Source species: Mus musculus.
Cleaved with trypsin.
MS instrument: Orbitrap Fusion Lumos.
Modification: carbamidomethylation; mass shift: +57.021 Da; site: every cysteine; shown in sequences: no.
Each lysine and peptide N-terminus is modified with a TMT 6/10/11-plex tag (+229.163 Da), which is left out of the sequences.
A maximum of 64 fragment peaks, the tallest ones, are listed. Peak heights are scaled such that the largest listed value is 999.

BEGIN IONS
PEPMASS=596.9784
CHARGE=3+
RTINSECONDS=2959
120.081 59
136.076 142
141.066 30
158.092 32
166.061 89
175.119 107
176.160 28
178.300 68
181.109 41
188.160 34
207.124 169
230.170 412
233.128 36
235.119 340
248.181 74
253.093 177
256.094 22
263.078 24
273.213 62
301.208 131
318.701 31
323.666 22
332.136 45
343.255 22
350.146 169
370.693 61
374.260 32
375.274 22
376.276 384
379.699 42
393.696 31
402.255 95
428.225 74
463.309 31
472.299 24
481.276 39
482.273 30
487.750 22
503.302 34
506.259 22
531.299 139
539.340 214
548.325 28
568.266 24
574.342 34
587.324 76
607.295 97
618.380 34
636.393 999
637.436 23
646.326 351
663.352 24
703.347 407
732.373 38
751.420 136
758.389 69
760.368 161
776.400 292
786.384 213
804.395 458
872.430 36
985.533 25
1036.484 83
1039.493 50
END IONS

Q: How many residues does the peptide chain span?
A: Residues: 12.

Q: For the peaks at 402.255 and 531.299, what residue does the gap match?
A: That is a gap of 129.044, so it matches glutamate (E) (residue mass 129.043).

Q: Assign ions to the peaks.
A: 376.276 is y1 | 539.340 is y2 | 636.393 is y3 | 318.701 is y3²⁺ | 751.420 is y4 | 985.533 is y6 | 301.208 is b1 | 402.255 is b2 | 531.299 is b3 | 646.326 is b4 | 703.347 is b5 | 804.395 is b6 | 618.380 is y3-H2O | 786.384 is b6-H2O | 568.266 is b9-H2O²⁺ | 273.213 is a1 | 374.260 is a2 | 503.302 is a3 | 776.400 is a6 | 207.124 is int. PH-CO | 235.119 is int. PH | 253.093 is int. HD | 350.146 is int. PHD | 136.076 is imm(Y) | 230.170 is whole tag

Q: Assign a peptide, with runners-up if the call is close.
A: ATEDGTPHDPYK (0.99)

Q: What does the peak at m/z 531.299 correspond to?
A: m/z 531.299 is due to b3, that is, the first 3 residues (ATE), charge 1+.

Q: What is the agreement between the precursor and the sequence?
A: Theoretical m/z 596.9771; mass error +2.1 ppm.

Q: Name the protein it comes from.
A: Oxysterol-binding protein 1 (Osbp, Q3B7Z2), residues 755 to 766.

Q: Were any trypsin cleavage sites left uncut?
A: There are none.